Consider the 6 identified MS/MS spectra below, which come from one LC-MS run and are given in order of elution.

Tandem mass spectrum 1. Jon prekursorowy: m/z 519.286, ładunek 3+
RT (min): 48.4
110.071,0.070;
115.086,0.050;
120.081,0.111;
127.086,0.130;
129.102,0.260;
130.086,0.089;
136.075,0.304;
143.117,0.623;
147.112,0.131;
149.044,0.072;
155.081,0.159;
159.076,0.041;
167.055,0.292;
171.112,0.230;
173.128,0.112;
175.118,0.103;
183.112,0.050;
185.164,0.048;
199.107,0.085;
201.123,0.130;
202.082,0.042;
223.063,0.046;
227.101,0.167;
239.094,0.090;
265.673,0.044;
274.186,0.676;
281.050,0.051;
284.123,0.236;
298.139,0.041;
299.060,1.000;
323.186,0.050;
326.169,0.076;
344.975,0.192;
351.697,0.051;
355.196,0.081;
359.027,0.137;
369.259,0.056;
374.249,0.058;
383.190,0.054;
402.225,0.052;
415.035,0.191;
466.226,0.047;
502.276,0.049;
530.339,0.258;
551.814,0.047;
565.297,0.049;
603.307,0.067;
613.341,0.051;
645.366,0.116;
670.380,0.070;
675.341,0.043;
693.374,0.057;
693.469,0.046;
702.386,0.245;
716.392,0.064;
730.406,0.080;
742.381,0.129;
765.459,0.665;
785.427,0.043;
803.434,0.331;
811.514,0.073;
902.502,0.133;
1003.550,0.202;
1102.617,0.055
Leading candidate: AVGPQ[Deamidated]VTVTGDGVARK (0.85)
Elemental formula: C66H114N20O23
Matched intensity: 37%
Backbone bonds with an ion: 10 of 15
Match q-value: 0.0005
Peak identities:
* 129.102 = y1-H2O
* 130.086 = y1-NH3
* 143.117 = a2
* 147.112 = y1
* 171.112 = b2
* 265.673 = y5^2
* 284.123 = int(GPQ[Deamidated])
* 323.186 = y6^2
* 326.169 = int(PQ[Deamidated]V)
* 351.697 = y7^2
* 374.249 = y3
* 383.190 = int(VGPQ[Deamidated])
* 402.225 = y8^2
* 502.276 = y10^2
* 530.339 = y5
* 551.814 = y11^2
* 645.366 = y6
* 693.374 = y14^2
* 702.386 = y7
* 785.427 = y8-H2O
* 803.434 = y8
* 902.502 = y9
* 1003.550 = y10
* 1102.617 = y11

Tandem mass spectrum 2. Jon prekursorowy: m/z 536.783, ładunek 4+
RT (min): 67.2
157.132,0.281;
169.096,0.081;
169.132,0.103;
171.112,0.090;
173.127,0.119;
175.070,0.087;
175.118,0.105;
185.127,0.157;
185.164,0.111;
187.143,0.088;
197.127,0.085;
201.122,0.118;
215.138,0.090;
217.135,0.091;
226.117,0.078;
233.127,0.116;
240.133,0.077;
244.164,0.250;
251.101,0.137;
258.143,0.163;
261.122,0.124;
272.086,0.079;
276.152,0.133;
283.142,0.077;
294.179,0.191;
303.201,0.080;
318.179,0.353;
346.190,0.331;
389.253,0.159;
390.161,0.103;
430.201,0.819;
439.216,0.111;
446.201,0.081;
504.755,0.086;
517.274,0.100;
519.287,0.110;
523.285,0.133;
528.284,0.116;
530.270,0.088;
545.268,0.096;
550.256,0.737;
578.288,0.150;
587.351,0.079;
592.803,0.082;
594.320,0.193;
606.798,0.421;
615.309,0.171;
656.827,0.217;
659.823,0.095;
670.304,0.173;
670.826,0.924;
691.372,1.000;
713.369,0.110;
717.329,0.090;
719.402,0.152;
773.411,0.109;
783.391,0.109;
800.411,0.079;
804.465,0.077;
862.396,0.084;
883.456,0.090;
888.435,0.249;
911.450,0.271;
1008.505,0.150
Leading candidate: TGRN[Deamidated]PRTGEEIQIPAGYGVK (0.85)
Elemental formula: C92H150N28O31
Matched intensity: 43%
Backbone bonds with an ion: 8 of 19
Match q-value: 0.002
Peak identities:
* 169.096 = int(PA)
* 226.117 = int(PAG)
* 303.201 = y3
* 346.190 = y7^2
* 430.201 = b4
* 446.201 = int(PAGYG)
* 523.285 = y5
* 545.268 = int(PAGYGV)
* 550.256 = b10^2
* 594.320 = y6
* 606.798 = b11^2
* 670.826 = b12^2
* 691.372 = y7

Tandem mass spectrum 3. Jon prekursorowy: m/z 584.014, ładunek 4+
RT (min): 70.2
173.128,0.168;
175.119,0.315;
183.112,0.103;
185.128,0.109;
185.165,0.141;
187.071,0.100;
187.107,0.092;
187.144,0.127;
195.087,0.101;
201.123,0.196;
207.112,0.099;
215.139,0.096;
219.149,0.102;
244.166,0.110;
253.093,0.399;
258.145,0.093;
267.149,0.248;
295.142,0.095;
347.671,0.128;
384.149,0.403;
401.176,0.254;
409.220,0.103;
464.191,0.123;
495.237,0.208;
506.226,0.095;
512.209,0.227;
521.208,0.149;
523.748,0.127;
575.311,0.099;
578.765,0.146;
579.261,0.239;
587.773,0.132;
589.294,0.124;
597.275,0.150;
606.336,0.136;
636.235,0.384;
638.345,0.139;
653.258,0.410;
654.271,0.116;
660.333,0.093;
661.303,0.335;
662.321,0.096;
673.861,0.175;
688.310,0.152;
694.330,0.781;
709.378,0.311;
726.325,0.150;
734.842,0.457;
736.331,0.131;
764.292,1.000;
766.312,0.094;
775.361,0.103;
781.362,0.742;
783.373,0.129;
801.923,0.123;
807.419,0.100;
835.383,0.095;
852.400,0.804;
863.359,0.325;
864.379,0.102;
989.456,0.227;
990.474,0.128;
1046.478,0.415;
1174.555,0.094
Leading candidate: DHPGGGDQVFFQGHASPGMYAR isolated at M+2 (0.99)
Elemental formula: C102H143N31O31S
Matched intensity: 67%
Backbone bonds with an ion: 16 of 21
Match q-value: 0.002
Peak identities:
* 175.119 = y1
* 195.087 = int(GH)
* 253.093 = b2
* 267.149 = int(FF-CO)
* 295.142 = int(FF)
* 347.671 = y6^2
* 384.149 = int(PGGGD)
* 409.220 = y3
* 464.191 = b5
* 495.237 = y9^2
* 512.209 = int(PGGGDQ)
* 521.208 = b6
* 523.748 = y10^2
* 578.765 = y11-H2O^2
* 579.261 = b11^2
* 587.773 = y11^2
* 597.275 = y5
* 636.235 = b7
* 661.303 = y12^2
* 694.330 = y6
* 726.325 = y13-NH3^2
* 734.842 = y13^2
* 764.292 = b8
* 775.361 = y14-H2O^2
* 781.362 = y7
* 835.383 = y8-NH3
* 852.400 = y8
* 863.359 = b9
* 989.456 = y9
* 1046.478 = y10
* 1174.555 = y11

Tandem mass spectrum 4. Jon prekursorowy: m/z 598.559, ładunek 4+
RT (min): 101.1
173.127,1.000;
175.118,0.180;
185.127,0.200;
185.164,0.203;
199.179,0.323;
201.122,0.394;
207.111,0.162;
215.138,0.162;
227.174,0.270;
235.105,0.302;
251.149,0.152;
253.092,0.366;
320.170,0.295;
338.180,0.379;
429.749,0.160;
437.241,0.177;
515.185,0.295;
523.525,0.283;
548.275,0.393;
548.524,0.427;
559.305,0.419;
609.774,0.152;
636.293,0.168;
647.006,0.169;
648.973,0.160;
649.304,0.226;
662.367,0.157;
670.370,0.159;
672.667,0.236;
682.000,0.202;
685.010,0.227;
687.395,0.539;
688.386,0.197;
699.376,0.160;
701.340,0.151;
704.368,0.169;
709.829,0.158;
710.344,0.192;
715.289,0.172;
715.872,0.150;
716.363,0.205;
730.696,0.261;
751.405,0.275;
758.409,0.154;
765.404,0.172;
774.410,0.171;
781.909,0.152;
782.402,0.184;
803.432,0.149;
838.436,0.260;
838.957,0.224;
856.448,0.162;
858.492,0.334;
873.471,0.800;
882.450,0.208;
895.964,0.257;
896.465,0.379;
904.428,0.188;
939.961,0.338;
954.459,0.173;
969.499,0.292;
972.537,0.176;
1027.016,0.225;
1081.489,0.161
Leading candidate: SLHN[Deamidated]FDIGRETFVWGRPMVK isolated at M+1 (0.90)
Elemental formula: C109H164N30O29S
Matched intensity: 48%
Backbone bonds with an ion: 10 of 19
Peak identities:
* 173.127 = a2
* 201.122 = b2
* 320.170 = b3-H2O
* 338.180 = b3
* 437.241 = y7^2
* 515.185 = int(HN[Deamidated]FD)
* 548.275 = y18^4
* 548.524 = y18^4 isotope
* 559.305 = y14^3
* 636.293 = b11^2
* 670.370 = y6-NH3
* 685.010 = y17^3
* 687.395 = y6
* 709.829 = b12^2
* 730.696 = y18^3
* 781.909 = y13^2
* 856.448 = y7-NH3
* 873.471 = y7
* 895.964 = y15^2
* 896.465 = y15^2 isotope
* 969.499 = y16^2
* 972.537 = y8
* 1027.016 = y17^2

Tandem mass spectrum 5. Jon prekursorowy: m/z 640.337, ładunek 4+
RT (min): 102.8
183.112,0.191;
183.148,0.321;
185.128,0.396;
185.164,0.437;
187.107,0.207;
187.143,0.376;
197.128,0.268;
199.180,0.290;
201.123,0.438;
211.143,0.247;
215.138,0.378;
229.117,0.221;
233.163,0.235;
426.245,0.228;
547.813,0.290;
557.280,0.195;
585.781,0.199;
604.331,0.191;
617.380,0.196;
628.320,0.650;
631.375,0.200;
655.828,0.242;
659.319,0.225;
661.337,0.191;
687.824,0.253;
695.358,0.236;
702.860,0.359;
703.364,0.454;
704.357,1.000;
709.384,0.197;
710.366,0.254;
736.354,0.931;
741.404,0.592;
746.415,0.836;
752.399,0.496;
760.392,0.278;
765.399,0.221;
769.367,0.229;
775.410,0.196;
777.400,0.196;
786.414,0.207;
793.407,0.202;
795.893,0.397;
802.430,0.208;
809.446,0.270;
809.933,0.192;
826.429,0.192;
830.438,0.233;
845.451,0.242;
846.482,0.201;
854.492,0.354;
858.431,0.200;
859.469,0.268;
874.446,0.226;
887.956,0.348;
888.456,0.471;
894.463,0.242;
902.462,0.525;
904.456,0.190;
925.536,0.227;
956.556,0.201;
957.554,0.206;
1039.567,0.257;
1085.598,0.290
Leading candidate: SRFIIEPLEPGFGYTLGNSM[Oxidation]RR isolated at M+2 (0.90)
Elemental formula: C114H178N32O33S
Matched intensity: 22%
Backbone bonds with an ion: 9 of 21
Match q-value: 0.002
Peak identities:
* 557.280 = y9^2
* 585.781 = y10^2
* 617.380 = b5
* 659.319 = y11^2
* 687.824 = y12^2
* 736.354 = y6
* 746.415 = b6
* 845.451 = b15-H2O^2
* 902.462 = b16-NH3^2
* 956.556 = b8
* 957.554 = b8 isotope
* 1085.598 = b9

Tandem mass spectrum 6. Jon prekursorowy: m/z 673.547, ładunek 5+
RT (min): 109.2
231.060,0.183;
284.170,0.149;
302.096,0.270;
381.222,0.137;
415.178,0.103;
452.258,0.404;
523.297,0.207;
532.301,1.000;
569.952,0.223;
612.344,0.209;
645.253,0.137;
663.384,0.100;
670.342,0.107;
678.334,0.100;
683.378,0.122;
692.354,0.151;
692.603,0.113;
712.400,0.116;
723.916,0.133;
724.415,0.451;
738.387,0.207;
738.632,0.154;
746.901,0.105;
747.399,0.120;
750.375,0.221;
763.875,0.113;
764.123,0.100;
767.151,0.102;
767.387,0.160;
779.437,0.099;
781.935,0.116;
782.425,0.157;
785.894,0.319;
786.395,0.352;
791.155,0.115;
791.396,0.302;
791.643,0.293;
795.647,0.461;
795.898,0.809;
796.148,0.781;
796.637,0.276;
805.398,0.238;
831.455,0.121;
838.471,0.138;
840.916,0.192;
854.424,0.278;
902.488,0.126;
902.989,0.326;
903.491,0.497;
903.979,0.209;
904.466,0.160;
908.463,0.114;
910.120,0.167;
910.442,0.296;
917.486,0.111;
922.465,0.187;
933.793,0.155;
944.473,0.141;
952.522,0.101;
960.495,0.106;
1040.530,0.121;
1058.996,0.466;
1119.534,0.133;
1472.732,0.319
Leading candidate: ALN[Deamidated]DALGIERGLMTTVHAYTGDQRLVDAPHK (0.90)
Elemental formula: C145H235N43O47S
Matched intensity: 28%
Backbone bonds with an ion: 11 of 30
Peak identities:
* 284.170 = y2
* 302.096 = int(N[Deamidated]DA)
* 381.222 = y3
* 415.178 = b4
* 452.258 = y4
* 523.297 = y9-H2O^2
* 532.301 = y9^2
* 569.952 = y15^3
* 670.342 = y18^3
* 750.375 = y13^2
* 779.437 = y7
* 785.894 = y14^2
* 786.395 = y14^2 isotope
* 854.424 = y15^2
* 922.465 = y25^3

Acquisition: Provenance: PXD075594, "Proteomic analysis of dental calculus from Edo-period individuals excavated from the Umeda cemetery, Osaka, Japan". Palaeoproteomic analysis of dental calculus from premodern commoners buried in an urban cemetery, used to identify dietary proteins and assess the accessibility of food items. Calculus from each individual was extracted separately, and EDTA and pellet fractions were analysed by LC-MS/MS alongside bone collagen stable isotope analysis. Calculus (<10 mg) decalcified with EDTA (Tryps-IN protocol); EDTA supernatant and washed pellet fractions digested with trypsin and Lys-C, C18 StageTip cleanup; LC-MS/MS on Orbitrap Q Exactive Plus. Sample conditions: organism: Homo sapiens; material: dental calculus (archaeological). Proteins were cut into peptides with trypsin. Precursors were fragmented using HCD; instrument: Q Exactive Plus.